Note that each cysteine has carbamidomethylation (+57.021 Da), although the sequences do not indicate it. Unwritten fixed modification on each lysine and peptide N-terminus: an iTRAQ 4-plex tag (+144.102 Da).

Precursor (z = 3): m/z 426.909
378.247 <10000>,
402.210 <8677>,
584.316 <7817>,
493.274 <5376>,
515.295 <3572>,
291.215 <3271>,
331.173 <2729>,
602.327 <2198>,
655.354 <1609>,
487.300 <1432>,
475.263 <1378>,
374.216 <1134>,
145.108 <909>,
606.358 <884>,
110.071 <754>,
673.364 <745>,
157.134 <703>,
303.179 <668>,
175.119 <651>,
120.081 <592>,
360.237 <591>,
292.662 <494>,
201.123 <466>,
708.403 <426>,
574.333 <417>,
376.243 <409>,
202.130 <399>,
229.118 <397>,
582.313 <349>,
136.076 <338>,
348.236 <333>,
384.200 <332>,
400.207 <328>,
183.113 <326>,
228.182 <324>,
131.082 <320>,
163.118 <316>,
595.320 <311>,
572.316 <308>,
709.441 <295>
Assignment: GEALSALDSK (confidence 99%)
Modifications: only the fixed ones | Monoisotopic mass: 1277.7071 Da | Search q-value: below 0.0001 | Stretches of unproven order: none
Matched peaks:
291.22 → y1 +K
378.25 → y2 +S
493.27 → y3 +D
606.36 → y4 +L
202.13 → b1 +G
331.17 → b2 +E
402.21 → b3 +A
515.30 → b4 +L
602.33 → b5 +S
673.36 → b6 +A
360.24 → y2-H2O
475.26 → y3-H2O
384.20 → b3-H2O
584.32 → b5-H2O
655.35 → b6-H2O
303.18 → a2
374.22 → a3
487.30 → a4
574.33 → a5
183.11 → int. LS-H2O
201.12 → int. LS
229.12 → int. LD
145.11 → intact tag

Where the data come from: The sample material stems from Mus musculus. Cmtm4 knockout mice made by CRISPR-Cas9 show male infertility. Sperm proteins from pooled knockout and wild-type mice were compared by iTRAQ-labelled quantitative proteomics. Experimental condition: material: sperm; itraq mix: Cmtm4 knockout and wild type. Digested with trypsin. MS instrument: Q Exactive.